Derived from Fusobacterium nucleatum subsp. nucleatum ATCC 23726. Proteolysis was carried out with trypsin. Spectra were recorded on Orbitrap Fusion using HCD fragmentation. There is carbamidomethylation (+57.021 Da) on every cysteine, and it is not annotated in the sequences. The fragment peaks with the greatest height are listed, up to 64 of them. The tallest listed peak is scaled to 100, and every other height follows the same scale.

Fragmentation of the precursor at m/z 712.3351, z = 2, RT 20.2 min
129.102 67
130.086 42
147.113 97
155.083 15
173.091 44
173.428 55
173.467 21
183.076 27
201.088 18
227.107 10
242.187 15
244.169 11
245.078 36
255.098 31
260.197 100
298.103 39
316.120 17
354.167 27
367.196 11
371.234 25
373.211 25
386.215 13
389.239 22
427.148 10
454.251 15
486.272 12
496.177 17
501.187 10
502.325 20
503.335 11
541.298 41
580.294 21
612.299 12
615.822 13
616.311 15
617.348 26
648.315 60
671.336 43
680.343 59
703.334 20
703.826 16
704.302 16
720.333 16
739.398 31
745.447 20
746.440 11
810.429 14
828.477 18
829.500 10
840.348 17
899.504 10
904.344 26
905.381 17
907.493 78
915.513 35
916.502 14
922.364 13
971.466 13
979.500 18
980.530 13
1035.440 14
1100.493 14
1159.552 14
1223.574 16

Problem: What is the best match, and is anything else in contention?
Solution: EADESM[Oxidation]KDIELK
Estimated confidence: near certain, 99%
Alternatives: n/a

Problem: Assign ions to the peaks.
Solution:
* 147.113 = y1
* 260.197 = y2
* 389.239 = y3
* 502.325 = y4
* 617.348 = y5
* 745.447 = y6
* 979.500 = y8
* 1223.574 = y10
* 612.299 = y10++
* 201.088 = b2
* 922.364 = b8
* 1035.440 = b9
* 129.102 = y1-H2O
* 130.086 = y1-NH3
* 242.187 = y2-H2O
* 371.234 = y3-H2O
* 915.513 = y8-CH4SO
* 580.294 = y10-CH4SO++
* 183.076 = b2-H2O
* 298.103 = b3-H2O
* 427.148 = b4-H2O
* 904.344 = b8-H2O
* 173.091 = a2
* 703.334 = parent-H2O++
* 703.826 = parent-NH3++

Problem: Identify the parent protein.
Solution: Outer membrane autotransporter barrel domain protein (HMPREF0397_1639, D5REK4), residues 69 to 80.